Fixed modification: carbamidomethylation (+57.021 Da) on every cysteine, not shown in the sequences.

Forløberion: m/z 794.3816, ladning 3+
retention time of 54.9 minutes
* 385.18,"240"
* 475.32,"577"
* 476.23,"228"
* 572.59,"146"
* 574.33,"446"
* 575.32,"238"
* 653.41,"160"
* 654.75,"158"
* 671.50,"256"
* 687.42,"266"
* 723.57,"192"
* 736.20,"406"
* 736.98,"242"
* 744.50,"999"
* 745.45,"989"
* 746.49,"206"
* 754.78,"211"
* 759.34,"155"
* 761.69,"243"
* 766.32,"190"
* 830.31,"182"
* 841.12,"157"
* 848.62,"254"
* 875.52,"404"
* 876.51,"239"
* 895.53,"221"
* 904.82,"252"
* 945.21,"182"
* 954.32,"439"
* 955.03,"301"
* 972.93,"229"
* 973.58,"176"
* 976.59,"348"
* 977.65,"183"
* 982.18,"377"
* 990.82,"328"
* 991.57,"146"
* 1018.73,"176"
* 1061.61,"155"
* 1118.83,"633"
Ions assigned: 475.32 = y4 | 574.33 = y5 +V | 687.42 = y6 +L | 744.50 = y7 +G | 875.52 = y8 +M | 976.59 = y9 +T | 990.82 = y20 2+ | 671.50 = b7 | 1061.61 = b11 | 904.82 = b19 2+ | 954.32 = b20 2+ +V | 1018.73 = b21 2+ +E | 385.18 = b4-NH3 | 973.58 = b10-NH3 | 895.53 = b19-H2O 2+ | 945.21 = b20-H2O 2+ | 476.23 = y4 13C | 876.51 = y8 13C | 977.65 = y9 13C
Assignment: QTTAPATMSTAAS(fo)GTTMGLVEQAK
Chance of being right: 0.20
Also possible: QTTAPATMSTAASGT(fo)TMGLVEQAK (confidence 0.10); something else (confidence 0.70)
Neutral mass: 2380.123 Da

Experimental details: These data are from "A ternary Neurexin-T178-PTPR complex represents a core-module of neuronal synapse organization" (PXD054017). Organisms in this study: Mus musculus and Rattus norvegicus. Sample conditions: material: brain membrane fraction; genotype: NRX3 knockout; treatment: affinity purification with anti-NRX3; method: Orbitrap Elite, CID top10. Protease for the digest: trypsin. Spectra were acquired by CID fragmentation. The fragment scans are low resolution (about ±0.5 m/z).